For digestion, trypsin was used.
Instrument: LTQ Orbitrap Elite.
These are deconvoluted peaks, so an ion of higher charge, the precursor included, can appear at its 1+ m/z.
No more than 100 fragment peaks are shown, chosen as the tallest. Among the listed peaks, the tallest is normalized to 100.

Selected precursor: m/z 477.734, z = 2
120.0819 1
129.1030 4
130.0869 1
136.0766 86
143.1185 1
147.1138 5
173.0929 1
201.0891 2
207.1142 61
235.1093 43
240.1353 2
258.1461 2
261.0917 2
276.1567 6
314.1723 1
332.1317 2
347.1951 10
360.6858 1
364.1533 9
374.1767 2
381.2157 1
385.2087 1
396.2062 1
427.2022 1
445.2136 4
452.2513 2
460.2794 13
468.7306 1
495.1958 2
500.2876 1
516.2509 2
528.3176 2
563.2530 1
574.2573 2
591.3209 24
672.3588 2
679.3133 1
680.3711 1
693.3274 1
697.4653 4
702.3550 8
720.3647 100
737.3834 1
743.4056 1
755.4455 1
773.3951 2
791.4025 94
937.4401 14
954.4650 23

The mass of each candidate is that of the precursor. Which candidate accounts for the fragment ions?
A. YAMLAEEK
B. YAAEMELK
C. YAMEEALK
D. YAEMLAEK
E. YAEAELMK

D; YAEMLAEK. The b and y ion matches total 8 for A, 6 for B, 8 for C, 13 for D and 8 for E.

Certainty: 0.99
Ion assignments: y1-H2O = 129.10, y1-NH3 = 130.09, imm Y = 136.08, y1 = 147.11, int AE-CO = 173.09, int AE = 201.09, a2 = 207.11, b2 = 235.11, y2-H2O = 258.15, int EM = 261.09, y2 = 276.16, int LAE = 314.17, int AEM = 332.13, y3 = 347.20, y6++ = 360.69, b3 = 364.15, int EML = 374.18, y7++ = 396.21, int AEML = 445.21, y4 = 460.28, prec-H2O++ = 468.73, b4 = 495.20, y5 = 591.32, b6 = 679.31, y6-H2O = 702.36, y6 = 720.36, y7-H2O = 773.40, y7 = 791.40, prec = 954.47